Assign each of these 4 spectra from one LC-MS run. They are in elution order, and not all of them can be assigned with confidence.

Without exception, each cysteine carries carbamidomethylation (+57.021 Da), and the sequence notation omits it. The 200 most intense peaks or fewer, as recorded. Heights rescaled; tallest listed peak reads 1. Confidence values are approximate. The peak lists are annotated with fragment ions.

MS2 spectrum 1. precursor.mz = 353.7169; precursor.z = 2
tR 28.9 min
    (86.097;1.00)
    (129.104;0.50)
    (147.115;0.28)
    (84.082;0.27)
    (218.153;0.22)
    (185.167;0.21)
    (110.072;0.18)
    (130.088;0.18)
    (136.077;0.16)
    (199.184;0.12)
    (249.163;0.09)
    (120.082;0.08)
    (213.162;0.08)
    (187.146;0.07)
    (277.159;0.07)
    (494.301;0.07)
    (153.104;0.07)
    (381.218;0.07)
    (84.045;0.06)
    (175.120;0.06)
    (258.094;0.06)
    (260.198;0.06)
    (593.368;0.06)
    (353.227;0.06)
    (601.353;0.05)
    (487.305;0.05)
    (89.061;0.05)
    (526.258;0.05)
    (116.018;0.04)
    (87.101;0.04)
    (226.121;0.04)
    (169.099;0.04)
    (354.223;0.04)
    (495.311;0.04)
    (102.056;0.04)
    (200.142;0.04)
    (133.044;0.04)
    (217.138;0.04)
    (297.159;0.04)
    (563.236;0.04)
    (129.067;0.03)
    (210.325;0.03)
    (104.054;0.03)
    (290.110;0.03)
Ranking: unidentified

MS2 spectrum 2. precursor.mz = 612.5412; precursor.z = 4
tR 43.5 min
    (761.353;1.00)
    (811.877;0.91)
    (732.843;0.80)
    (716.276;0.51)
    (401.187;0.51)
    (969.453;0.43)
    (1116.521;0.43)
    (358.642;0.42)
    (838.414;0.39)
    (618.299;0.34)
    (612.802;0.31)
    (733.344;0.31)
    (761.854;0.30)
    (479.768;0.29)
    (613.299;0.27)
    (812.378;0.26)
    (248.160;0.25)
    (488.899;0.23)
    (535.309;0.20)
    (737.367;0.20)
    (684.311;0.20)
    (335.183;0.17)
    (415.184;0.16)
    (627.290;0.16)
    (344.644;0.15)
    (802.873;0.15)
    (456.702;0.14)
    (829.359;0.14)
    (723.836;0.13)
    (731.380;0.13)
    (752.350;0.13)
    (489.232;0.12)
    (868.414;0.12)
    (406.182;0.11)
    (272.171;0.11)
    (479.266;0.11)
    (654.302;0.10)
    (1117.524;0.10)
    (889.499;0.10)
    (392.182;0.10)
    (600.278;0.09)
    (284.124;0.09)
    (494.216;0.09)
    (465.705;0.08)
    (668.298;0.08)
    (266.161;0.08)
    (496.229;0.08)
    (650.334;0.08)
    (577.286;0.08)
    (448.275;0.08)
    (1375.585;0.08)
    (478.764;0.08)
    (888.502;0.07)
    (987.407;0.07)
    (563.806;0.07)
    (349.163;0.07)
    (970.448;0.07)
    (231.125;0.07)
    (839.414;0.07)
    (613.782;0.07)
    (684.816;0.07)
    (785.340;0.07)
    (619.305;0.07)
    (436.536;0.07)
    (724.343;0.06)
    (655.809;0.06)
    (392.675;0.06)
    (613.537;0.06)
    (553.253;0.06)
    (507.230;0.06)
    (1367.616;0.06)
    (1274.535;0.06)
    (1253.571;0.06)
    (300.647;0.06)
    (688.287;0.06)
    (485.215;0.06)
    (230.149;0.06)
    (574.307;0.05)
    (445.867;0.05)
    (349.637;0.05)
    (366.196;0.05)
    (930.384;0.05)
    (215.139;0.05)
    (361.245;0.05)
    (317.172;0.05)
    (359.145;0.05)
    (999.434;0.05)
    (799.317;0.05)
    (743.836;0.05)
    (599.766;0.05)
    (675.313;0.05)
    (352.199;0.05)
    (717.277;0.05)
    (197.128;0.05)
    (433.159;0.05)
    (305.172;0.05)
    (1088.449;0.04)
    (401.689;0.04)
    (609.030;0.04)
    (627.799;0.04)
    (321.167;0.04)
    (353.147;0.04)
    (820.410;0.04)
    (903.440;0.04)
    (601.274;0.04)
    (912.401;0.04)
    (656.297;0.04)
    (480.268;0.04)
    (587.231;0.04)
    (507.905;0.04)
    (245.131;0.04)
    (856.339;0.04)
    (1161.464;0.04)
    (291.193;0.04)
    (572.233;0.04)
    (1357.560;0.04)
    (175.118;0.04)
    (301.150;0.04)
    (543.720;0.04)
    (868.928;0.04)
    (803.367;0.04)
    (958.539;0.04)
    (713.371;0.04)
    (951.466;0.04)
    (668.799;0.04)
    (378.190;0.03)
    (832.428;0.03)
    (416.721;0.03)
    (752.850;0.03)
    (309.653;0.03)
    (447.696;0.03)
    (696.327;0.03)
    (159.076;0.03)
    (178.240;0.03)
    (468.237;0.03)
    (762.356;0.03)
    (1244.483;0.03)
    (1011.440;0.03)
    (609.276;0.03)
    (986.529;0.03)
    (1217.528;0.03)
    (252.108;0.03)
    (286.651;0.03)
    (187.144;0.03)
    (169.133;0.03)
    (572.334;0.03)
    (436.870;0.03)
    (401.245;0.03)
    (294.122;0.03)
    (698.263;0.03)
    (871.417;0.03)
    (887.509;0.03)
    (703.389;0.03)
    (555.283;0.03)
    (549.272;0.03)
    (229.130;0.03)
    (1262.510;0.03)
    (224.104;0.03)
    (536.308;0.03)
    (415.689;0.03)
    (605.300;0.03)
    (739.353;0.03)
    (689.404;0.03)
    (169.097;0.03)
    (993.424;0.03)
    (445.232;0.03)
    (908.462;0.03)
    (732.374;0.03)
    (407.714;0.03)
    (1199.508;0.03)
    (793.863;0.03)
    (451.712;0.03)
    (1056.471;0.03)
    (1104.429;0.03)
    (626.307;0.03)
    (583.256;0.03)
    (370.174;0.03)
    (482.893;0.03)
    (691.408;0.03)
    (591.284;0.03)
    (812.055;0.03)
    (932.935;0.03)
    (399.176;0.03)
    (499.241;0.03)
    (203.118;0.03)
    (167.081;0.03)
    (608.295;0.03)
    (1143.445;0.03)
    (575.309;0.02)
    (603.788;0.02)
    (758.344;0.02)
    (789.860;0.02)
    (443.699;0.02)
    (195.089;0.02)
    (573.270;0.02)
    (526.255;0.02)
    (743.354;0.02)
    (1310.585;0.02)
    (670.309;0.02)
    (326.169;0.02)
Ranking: no reliable match

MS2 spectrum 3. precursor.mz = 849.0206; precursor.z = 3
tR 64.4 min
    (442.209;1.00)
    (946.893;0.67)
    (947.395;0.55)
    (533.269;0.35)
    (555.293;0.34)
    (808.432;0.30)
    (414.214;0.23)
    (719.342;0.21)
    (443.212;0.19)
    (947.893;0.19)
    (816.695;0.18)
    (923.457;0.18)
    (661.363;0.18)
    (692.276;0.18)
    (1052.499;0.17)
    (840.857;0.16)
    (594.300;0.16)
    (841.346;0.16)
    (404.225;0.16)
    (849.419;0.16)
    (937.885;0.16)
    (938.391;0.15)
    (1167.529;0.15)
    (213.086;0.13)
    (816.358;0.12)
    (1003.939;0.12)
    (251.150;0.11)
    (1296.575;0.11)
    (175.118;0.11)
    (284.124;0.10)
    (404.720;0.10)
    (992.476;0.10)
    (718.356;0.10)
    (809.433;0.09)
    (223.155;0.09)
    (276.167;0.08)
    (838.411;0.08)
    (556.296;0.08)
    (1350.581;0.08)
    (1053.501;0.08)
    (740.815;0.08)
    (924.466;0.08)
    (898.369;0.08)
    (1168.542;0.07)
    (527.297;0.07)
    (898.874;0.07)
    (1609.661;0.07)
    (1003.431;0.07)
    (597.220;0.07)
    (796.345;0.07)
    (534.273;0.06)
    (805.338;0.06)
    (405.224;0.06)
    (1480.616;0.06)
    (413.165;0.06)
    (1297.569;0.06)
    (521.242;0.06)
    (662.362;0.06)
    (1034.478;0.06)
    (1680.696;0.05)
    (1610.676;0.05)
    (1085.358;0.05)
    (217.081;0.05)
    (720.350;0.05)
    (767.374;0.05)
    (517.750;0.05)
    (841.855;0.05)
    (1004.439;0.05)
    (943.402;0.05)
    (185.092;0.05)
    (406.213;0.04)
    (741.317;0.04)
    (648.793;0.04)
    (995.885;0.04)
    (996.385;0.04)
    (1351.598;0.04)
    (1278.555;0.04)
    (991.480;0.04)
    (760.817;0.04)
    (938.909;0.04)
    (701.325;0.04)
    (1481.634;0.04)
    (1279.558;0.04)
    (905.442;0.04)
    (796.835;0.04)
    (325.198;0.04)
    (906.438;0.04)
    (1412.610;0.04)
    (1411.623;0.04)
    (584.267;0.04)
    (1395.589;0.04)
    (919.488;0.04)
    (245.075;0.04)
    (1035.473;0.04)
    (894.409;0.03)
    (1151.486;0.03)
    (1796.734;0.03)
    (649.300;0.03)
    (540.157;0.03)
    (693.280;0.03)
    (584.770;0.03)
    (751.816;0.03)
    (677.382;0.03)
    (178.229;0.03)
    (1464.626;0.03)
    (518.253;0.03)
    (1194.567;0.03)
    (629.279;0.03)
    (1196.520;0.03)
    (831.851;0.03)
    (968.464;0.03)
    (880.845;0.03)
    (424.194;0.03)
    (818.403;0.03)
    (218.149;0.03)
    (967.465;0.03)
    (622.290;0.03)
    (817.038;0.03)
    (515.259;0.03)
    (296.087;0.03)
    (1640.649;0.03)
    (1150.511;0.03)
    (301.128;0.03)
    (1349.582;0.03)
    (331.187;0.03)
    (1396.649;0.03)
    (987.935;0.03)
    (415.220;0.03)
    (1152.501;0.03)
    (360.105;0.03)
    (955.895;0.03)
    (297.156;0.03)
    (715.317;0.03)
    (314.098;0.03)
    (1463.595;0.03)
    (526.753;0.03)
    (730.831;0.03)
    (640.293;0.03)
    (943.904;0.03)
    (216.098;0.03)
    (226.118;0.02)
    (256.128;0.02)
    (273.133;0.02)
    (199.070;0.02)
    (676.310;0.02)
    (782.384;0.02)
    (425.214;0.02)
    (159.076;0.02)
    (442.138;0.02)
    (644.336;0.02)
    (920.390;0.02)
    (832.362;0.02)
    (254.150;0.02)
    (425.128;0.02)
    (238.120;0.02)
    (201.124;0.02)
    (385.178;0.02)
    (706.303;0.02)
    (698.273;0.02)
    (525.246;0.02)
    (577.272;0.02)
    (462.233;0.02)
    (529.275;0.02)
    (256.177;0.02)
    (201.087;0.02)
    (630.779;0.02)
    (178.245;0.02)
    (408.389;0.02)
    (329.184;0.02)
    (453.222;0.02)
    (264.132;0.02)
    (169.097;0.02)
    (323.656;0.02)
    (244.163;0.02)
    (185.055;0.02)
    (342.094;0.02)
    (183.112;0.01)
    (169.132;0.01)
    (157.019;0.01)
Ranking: no confident match

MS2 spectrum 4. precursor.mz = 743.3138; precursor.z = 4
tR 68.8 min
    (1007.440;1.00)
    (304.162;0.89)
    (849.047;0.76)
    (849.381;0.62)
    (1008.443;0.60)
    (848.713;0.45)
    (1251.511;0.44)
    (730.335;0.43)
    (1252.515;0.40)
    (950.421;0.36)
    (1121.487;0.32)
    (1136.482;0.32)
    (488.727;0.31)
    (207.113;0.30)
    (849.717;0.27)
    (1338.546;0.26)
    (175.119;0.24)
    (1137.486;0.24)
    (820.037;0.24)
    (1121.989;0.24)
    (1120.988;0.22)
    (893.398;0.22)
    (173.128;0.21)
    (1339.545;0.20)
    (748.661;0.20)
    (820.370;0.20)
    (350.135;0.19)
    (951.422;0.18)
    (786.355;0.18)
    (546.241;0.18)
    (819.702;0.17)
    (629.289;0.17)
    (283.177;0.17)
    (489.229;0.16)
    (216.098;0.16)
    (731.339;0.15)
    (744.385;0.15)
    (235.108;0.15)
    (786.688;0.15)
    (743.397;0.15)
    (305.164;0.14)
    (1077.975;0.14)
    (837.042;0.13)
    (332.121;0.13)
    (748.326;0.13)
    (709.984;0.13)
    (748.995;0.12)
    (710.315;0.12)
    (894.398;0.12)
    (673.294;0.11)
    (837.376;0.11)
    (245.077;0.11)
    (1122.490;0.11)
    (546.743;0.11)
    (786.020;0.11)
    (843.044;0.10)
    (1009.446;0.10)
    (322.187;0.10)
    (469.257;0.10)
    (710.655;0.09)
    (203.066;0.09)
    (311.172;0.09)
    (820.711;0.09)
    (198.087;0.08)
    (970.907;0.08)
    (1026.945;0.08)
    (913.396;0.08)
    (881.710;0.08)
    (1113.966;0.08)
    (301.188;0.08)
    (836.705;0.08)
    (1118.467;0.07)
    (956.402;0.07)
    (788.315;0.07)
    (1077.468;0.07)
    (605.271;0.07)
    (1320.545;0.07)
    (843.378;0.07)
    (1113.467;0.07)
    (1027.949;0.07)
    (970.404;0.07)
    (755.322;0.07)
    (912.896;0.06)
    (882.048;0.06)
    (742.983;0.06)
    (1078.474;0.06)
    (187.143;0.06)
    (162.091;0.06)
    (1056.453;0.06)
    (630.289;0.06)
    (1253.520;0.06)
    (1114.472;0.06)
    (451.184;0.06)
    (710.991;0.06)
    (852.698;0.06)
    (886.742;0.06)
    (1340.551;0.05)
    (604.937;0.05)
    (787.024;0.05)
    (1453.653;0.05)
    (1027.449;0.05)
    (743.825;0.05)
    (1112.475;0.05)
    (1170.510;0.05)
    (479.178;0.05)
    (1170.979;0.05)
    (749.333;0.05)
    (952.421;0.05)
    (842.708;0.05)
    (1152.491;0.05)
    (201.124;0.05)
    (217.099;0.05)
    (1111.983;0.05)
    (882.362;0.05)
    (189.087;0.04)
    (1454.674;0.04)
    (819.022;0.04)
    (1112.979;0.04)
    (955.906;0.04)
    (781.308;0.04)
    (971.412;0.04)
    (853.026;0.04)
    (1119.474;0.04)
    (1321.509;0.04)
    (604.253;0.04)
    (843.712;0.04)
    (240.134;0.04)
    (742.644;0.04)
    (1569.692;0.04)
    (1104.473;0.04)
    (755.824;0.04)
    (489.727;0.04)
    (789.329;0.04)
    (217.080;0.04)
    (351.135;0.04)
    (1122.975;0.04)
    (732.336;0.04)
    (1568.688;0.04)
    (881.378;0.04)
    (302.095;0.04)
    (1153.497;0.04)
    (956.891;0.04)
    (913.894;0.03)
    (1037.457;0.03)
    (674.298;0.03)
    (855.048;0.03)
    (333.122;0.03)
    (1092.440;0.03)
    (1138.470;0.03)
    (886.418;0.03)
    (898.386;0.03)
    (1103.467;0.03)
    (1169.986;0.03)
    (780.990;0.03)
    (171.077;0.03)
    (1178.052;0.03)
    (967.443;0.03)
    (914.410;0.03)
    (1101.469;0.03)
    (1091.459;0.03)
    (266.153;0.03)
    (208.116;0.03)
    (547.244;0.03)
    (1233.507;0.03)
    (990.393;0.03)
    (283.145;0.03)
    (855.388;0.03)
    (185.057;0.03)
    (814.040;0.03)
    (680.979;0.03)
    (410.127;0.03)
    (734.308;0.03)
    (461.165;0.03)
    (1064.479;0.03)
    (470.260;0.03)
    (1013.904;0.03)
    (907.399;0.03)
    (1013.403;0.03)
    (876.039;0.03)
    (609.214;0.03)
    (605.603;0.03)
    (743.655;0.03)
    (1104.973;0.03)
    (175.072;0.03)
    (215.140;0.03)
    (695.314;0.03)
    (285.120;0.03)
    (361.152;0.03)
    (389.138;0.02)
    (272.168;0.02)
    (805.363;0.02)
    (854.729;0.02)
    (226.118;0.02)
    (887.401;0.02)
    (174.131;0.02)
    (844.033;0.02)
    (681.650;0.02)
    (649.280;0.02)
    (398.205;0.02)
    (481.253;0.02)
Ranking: not identified

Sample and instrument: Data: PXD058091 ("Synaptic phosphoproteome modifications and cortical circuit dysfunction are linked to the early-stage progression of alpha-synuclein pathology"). Organism of origin: Mus musculus. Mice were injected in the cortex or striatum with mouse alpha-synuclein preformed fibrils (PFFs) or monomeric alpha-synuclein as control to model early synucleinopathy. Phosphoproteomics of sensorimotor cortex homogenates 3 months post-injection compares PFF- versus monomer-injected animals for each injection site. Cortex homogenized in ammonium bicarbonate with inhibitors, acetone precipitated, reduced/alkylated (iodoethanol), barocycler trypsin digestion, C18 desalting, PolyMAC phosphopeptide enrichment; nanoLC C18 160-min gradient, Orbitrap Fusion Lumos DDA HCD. Proteins were digested with trypsin. Precursors were fragmented using HCD; instrument: Orbitrap Fusion Lumos.